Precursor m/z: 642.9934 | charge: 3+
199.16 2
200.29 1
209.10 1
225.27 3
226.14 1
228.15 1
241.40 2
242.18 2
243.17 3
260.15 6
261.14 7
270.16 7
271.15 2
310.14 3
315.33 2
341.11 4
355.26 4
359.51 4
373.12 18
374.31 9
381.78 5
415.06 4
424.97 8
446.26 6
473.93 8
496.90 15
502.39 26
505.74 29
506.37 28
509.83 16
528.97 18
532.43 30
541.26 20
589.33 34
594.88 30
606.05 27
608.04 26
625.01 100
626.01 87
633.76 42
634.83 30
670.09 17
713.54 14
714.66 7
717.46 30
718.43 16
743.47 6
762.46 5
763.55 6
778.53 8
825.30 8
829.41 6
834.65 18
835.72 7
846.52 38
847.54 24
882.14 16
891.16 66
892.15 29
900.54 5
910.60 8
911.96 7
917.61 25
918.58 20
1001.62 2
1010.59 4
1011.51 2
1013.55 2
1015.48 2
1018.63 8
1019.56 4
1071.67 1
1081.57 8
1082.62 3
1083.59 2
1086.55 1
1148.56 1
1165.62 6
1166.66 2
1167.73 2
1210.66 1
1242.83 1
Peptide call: RLPM[+15.9949]TM[+15.9949]FTAEQSELLK
Certainty: confident
Mods: oxidation on M4 and oxidation on M6; Calculated monoisotopic mass: 1925.9591 Da; Error: -0.4 ppm; Intensity explained: 48%; Bonds covered: 10 of 15; Taxon: Saccharomyces cerevisiae; Neutral mass: 1925.958 Da
Peak labels: y2+ 260.15; b2+ 270.16; y3-H2O+ 355.26; b6++ 381.78; b8-H2O++ 496.90; y4+ 502.39; b8++ 505.74; y9++ 509.83; b9-H2O++ 532.43; b9++ 541.26; y5+ 589.33; b10++ 606.05; b11++ 670.09; b12++ 713.54; y6+ 717.46; y6+ iso1 718.43; b6+ 762.46; b14++ 834.65; y7+ 846.52; y7+ iso1 847.54; b15-H2O++ 882.14; b15++ 891.16; y8-NH3+ 900.54; y8+ 917.61; b8+ 1010.59; b8+ iso1 1011.51; y9+ 1018.63; y9+ iso1 1019.56; b9+ 1081.57; b9+ iso1 1082.62; y10+ 1165.62; y10+ iso1 1166.66; b10+ 1210.66

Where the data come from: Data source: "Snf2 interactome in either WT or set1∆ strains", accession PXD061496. The sample derives from Saccharomyces cerevisiae. The sample: material: Snf2-GFP affinity purification; extract: GFP nanobody pull-down, in-gel trypsin digest. The peptides result from digestion with trypsin. The instrument was Orbitrap Fusion. The fragment scans are low resolution (about ±0.5 m/z).